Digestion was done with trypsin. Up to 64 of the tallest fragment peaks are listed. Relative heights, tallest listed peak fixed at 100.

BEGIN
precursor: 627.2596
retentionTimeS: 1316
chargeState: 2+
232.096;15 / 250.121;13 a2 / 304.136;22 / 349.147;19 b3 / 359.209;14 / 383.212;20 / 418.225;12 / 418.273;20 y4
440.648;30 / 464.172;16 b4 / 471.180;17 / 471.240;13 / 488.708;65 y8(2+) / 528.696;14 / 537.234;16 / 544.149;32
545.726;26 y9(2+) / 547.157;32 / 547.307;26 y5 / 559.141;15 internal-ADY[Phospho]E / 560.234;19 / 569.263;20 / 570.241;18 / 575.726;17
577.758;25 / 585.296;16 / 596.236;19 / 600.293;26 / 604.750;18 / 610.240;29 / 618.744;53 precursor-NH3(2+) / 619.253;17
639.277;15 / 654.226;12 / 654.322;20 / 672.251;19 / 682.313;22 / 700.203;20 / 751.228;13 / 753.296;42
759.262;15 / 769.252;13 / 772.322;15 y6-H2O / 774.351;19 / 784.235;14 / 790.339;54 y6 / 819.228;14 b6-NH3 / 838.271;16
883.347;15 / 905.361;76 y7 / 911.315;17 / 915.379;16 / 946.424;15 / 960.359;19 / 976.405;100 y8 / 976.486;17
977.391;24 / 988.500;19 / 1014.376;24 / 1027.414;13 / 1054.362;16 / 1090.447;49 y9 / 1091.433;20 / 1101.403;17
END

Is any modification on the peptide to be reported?
Yes. What should be reported: phosphorylation on Y5.

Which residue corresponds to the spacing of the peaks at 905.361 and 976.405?
The two peaks differ by 71.044; this matches alanine (A), residue mass 71.037.

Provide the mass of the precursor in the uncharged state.
By the relation M = (m/z − 1.00728) × 2, M is 1252.505 Da.

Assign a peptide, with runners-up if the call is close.
YNADY[Phospho]ELSAK 0.99